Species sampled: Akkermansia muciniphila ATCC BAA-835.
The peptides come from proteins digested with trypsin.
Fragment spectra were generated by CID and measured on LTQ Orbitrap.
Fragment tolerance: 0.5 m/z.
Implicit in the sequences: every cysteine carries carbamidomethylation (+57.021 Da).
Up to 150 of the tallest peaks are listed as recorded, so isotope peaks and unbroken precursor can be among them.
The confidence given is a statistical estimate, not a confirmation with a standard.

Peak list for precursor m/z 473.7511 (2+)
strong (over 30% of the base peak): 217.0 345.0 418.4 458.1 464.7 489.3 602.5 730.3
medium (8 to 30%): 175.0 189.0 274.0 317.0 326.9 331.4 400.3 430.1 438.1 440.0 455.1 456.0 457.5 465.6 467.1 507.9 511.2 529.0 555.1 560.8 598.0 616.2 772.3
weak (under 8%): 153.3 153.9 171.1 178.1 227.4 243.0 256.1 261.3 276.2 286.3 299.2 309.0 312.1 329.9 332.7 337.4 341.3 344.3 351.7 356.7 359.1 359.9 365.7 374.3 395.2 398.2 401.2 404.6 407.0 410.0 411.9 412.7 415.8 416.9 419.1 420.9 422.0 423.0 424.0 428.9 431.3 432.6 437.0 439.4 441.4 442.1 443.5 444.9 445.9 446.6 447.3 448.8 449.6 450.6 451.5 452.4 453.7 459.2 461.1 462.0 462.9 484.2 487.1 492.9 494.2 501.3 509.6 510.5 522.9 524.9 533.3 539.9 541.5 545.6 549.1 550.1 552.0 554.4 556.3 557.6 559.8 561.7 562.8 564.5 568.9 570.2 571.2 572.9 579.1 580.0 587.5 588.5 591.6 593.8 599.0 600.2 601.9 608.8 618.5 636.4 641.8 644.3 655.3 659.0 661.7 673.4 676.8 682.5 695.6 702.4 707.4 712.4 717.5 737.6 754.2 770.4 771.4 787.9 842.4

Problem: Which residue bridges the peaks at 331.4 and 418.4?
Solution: Spacing 87.0 -> serine (S), residue mass 87.0.

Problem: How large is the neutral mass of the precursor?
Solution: (m/z − 1.00728) × 2 = 945.488 Da.

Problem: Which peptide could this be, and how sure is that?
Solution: SEGAIASGVR
P(correct): 0.99

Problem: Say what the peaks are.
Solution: y1 = 175.0, a2 = 189.0, b2 = 217.0, b3 or y2 = 274.0, a4 = 317.0, b4-H2O = 326.9, y3 = 331.4, b4 = 345.0, y4 = 418.4, y9²⁺ or a5 = 430.1, b5-H2O = 440.0, b5 = 458.1, b5 isotope = 459.2, precursor-H2O²⁺ = 464.7, y5 = 489.3, b6-H2O = 511.2, b6 = 529.0, y6 = 602.5, b7 = 616.2, y8-H2O = 712.4, y8 = 730.3, b9 = 772.3

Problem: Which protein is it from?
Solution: Alanine--tRNA ligase (alaS, B2UKT4), residues 713 to 722.

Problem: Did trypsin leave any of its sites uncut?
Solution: The peptide contains none.

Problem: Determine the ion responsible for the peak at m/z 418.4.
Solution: mz=418.4; ion=y4; description=the last 4 residues (SGVR), charge 1+

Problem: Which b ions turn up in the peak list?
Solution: b2, b4, b5, b6, b7 and b9.